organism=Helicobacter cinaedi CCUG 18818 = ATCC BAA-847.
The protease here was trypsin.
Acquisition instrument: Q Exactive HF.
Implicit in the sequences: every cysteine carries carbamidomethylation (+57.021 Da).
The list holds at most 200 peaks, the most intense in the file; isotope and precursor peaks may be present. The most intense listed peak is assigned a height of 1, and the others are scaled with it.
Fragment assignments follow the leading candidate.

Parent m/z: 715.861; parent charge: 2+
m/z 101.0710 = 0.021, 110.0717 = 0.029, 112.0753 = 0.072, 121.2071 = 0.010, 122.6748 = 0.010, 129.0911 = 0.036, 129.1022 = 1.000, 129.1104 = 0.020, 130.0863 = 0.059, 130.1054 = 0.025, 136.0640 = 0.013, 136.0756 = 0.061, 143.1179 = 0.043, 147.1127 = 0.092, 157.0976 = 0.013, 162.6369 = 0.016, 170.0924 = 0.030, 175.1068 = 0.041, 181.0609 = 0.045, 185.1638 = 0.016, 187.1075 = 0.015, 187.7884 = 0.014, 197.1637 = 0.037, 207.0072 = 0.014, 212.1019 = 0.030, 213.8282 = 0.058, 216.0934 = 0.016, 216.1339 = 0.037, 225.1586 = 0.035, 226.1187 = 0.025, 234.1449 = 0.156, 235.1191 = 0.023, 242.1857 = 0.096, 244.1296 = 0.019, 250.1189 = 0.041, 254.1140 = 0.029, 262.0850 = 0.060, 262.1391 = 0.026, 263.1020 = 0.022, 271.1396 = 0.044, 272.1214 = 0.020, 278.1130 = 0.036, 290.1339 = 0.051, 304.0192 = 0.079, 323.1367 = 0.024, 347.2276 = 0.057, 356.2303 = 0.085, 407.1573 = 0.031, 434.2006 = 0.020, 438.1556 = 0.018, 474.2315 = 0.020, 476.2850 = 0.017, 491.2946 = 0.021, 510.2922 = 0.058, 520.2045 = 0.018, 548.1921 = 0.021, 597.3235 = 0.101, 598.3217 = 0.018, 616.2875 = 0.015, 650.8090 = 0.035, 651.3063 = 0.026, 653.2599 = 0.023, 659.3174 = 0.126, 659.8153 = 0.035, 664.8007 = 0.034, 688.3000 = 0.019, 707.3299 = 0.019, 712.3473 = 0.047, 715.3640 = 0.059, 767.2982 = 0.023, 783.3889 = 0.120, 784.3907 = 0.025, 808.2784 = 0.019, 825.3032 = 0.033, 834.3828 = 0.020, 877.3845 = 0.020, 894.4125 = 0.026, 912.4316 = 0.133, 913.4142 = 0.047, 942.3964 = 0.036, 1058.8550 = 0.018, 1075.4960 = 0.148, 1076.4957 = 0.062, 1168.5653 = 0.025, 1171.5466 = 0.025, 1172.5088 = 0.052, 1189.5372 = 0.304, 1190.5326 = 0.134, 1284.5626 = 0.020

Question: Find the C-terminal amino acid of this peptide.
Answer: The residue is lysine (K).

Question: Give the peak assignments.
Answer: 147.1127 y(1), 234.1449 y(2), 347.2276 y(3), 510.2922 y(4), 597.3235 y(5), 712.3473 y(6), 783.3889 y(7), 912.4316 y(8), 1075.4960 y(9), 1189.5372 y(10), 659.3174 y(11)²⁺, 242.1857 b(2), 356.2303 b(3), 129.1022 y(1)-H2O, 130.0863 y(1)-NH3, 216.1339 y(2)-H2O, 894.4125 y(8)-H2O, 1172.5088 y(10)-NH3, 650.8090 y(11)-NH3²⁺, 225.1586 b(2)-NH3, 250.1189 int NY-CO, 278.1130 int NY, 407.1573 int NYE, 136.0756 imm(Y), 130.1054 y(1)-H2O isotope, 598.3217 y(5) isotope, 651.3063 y(11)-NH3²⁺ isotope, 659.8153 y(11)²⁺ isotope, 784.3907 y(7) isotope, 1076.4957 y(9) isotope, 1190.5326 y(10) isotope

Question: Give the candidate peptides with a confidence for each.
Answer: LKNYEADSYLSK
Assignment confidence: 99%

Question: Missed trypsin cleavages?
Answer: The number of missed sites is 1: after K2.

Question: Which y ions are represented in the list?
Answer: y1, y2, y3, y4, y5, y6, y7, y8, y9, y10 and y11.